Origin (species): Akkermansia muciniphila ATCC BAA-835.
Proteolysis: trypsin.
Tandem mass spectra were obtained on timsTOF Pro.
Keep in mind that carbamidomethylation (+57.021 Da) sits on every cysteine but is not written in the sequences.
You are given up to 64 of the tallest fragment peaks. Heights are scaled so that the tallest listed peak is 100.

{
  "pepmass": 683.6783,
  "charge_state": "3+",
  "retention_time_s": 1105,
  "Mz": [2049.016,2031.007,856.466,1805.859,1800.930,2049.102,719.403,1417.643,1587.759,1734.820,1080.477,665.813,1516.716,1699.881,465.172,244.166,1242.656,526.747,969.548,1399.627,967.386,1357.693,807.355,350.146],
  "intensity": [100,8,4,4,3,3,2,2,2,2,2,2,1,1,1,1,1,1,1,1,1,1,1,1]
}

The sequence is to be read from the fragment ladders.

The precursor, m/z 683.6783 with charge state 3+, has neutral mass 2048.013 Da.

y ions read from the C-terminal end; the starting point is water plus a proton (19.018):
y2 244.166: +225.148 = a gap, perhaps K + P
y? 719.403: +475.237 = a gap, not read here
y? 856.466: +137.063 = H
y? 969.548: +113.082 = L/I
y? 1242.656: +273.108 = a gap, perhaps C(+57.02) + L/I, or S + W
y? 1357.693: +115.037 = D
y? 1699.881: +342.188 = a gap, perhaps R + W
y? 1800.930: +101.049 = T
From: last y ion; to: whole peptide (MH+); difference: 248.09 = a gap, perhaps M(+15.99) + T

The b ladder begins at 1.007 (a proton) and is read from the N-terminus:
b? 350.146: +349.139 = a gap, perhaps W + Y
b? 465.172: +115.026 = D
b? 807.355: +342.183 = a gap, perhaps R + W
b? 967.386: +160.031 = C(+57.02)
b? 1080.477: +113.091 = L/I
b? 1417.643: +337.166 = a gap, not read here
b? 1516.716: +99.073 = V
b? 1587.759: +71.043 = A
b? 1734.820: +147.061 = F
b? 1805.859: +71.039 = A
Between the last b ion and the whole peptide (MH+ - H2O): 225.15 = a gap, perhaps K + P

The complement of y 1357.693 lies 227.16 from b 465.172: a gap, perhaps K + V
The complement of y 719.403 lies 87.02 from b 1417.643: S

That gives [gap 248.09]TD[gap 227.16]DCLLHSVAFA[gap 225.148]; these steps do not settle the rest. L = Leu or Ile.

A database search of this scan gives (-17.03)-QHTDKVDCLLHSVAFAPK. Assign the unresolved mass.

(-17.03)-QH weighs 248.091, for the gap of 248.09.
KV weighs 227.163, for the gap of 227.16.
PK weighs 225.148, for the gap of 225.148.
Its calculated mass is 2048.015 Da, and the precursor gives 2048.013.

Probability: 99%
Ions assigned: y2 = 244.166, y7 = 719.403, y8 = 856.466, y9 = 969.548, y11 = 1242.656, y12 = 1357.693, y15 = 1699.881, y16 = 1800.930, b3 = 350.146, b4 = 465.172, b7 = 807.355, b8 = 967.386, b9 = 1080.477, b11^2 = 665.813, b12 = 1417.643, b13 = 1516.716, b14 = 1587.759, b15 = 1734.820, b16 = 1805.859, b12-H2O = 1399.627, precursor = 2049.016